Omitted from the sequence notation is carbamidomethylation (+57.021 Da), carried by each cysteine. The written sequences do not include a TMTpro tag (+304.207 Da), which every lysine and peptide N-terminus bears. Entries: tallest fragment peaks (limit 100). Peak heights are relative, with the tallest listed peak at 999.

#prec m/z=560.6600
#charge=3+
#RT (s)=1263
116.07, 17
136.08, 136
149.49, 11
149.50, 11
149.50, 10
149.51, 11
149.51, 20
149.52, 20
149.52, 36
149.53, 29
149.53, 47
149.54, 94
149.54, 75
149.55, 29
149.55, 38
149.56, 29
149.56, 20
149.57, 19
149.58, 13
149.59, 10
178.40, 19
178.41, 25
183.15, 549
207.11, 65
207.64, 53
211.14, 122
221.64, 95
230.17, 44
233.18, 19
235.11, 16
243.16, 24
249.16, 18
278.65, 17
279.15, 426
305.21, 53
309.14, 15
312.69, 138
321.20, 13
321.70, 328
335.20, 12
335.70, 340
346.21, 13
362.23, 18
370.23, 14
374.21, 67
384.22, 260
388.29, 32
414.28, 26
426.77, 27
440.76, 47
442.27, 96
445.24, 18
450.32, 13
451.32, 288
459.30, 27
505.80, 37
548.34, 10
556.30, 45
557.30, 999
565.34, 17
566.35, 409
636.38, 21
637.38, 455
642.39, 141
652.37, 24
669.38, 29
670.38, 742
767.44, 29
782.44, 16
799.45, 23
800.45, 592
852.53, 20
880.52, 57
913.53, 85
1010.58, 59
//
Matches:
#1 HDIPIYADK: 99%
Matched intensity: 80%
Protein: Inorganic pyrophosphatase (PPA1, Q15181)
Residues: 33-41
Species: Homo sapiens
Precursor neutral mass: 1678.958 Da
Residues the ladder does not order: none
Assignments: 451.32 = y1, 566.35 = y2, 637.38 = y3, 800.45 = y4, 913.53 = y5, 1010.58 = y6, 505.80 = y6²⁺, 442.27 = b1, 221.64 = b1²⁺, 557.30 = b2, 279.15 = b2²⁺, 670.38 = b3, 335.70 = b3²⁺, 767.44 = b4, 384.22 = b4²⁺, 880.52 = b5, 440.76 = b5²⁺, 548.34 = y2-H2O, 782.44 = y4-H2O, 652.37 = b3-H2O, 414.28 = a1, 642.39 = a3, 852.53 = a5, 183.15 = internal IP-CO, 207.11 = internal YA-CO, 211.14 = internal IP, 235.11 = internal YA, 374.21 = internal PIY, 445.24 = internal PIYA, 136.08 = Y immonium, 305.21 = tag ion

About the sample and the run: Sample: Homo sapiens. Proteins were cut into peptides with trypsin. Fragmentation was carried out by HCD, with Orbitrap Fusion Lumos as the instrument.